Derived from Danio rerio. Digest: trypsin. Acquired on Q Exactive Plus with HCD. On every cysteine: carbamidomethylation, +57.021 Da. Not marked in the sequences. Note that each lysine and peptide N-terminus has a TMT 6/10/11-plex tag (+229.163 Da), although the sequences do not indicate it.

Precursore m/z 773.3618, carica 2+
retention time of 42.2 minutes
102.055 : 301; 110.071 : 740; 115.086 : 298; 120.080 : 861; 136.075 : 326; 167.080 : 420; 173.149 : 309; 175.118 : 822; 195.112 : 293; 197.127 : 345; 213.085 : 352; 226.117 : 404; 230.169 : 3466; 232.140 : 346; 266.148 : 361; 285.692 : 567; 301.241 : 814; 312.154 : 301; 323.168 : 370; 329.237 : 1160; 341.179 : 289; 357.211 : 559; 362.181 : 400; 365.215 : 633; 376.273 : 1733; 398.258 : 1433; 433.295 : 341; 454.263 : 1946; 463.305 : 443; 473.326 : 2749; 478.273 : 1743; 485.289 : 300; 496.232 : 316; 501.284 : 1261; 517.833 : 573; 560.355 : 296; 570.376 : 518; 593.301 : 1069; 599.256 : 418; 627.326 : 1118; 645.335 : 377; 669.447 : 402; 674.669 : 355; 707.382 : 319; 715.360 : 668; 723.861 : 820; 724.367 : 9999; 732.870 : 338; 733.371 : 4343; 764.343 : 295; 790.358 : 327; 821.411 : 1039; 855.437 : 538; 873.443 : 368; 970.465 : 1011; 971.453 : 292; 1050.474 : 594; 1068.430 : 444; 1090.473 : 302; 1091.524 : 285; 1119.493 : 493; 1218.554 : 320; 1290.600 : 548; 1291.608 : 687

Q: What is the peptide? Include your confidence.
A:
* VS[Phospho]GGDIDDVFGR 99%

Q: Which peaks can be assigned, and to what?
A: 120.080 F immonium, 175.118 y1, 230.169 intact tag, 232.140 y2, 301.241 a1, 329.237 b1, 362.181 y3-NH3, 398.258 b2-H3PO4, 478.273 y4, 496.232 b2, 593.301 y5, 627.326 b5-H3PO4, 724.367 p-H3PO4 2+, 764.343 p-H2O 2+, 821.411 y7, 855.437 b7-H3PO4, 970.465 b8-H3PO4, 1050.474 y10, 1068.430 b8, 1119.493 y11-H3PO4

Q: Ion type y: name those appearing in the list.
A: y1, y2, y4, y5, y7 and y10.

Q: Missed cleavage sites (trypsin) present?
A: Zero missed sites.